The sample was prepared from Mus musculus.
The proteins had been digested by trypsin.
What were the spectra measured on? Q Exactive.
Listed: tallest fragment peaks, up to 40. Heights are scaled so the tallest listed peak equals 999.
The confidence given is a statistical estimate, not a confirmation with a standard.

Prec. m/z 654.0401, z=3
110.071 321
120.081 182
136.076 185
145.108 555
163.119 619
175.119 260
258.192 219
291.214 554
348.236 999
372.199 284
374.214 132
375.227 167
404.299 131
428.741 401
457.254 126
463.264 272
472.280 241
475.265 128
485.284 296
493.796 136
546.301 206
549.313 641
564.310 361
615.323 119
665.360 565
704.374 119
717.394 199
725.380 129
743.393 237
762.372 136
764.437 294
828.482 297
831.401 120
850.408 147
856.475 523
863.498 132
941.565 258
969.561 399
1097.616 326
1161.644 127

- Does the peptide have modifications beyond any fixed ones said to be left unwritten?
  Yes. Modification(s): an iTRAQ 4-plex tag on the N-terminus and an iTRAQ 4-plex tag on K16.

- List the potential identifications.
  {"[iTRAQ4plex]-RPNSGSLIQVVTTDGK[iTRAQ4plex]": 0.99}

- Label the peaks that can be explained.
  145.108 -> intact tag | 291.214 -> y1 | 348.236 -> y2 | 372.199 -> b6^2 | 428.741 -> b7^2 | 463.264 -> y3 | 485.284 -> b8^2 | 546.301 -> y4-18 | 549.313 -> b9^2 | 564.310 -> y4 | 665.360 -> y5 | 725.380 -> b6-18 | 743.393 -> b6 | 828.482 -> a7 | 856.475 -> b7 | 863.498 -> y7 | 941.565 -> a8 | 969.561 -> b8 | 1097.616 -> b9

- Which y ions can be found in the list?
  y1, y2, y3, y4, y5 and y7.